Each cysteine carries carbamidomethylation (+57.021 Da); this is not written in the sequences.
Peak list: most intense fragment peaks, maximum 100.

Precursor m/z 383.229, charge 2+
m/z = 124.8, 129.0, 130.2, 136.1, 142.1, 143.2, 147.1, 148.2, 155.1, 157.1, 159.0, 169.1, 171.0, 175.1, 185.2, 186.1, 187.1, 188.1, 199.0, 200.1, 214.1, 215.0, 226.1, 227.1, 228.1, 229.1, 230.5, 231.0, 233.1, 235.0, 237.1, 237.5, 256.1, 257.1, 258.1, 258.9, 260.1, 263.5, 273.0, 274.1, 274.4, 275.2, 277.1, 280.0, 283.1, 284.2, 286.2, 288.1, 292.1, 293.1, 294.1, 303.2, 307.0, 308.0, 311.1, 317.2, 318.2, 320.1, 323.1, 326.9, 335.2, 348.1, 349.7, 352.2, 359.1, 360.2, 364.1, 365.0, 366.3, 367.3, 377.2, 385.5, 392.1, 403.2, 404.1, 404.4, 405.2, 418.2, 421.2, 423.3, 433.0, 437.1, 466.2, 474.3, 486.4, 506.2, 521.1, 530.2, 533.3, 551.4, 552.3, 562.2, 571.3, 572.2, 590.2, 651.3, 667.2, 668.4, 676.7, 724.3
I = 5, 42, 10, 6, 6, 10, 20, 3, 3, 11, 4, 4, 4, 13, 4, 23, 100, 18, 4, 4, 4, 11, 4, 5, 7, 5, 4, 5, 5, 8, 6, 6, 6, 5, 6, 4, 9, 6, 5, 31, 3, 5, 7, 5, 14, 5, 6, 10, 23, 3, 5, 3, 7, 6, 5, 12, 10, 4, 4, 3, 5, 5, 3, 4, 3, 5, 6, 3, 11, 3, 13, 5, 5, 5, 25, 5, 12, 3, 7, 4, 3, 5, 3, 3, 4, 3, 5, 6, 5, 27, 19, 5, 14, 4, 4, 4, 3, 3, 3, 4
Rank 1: TIFSGLK [0.99]
Theoretical neutral mass: 764.4432 Da
Matched intensity: 30%
Backbone bonds with an ion: 5 of 6
Precursor neutral mass: 764.443 Da
Labelled peaks:
129.0  y1-H2O
147.1  y1
187.1  a2
215.0  b2
260.1  y2
317.2  y3
404.1  y4
506.2  b5
533.3  y5-H2O
551.4  y5

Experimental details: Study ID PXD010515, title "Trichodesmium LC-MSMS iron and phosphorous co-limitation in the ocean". Sample origin: Trichodesmium erythraeum IMS101. Recorded for this sample: strain: IMS101. Protease used: trypsin. Note that the instrument was Orbitrap Fusion. Low-resolution MS/MS; allow 0.5 m/z on fragment masses.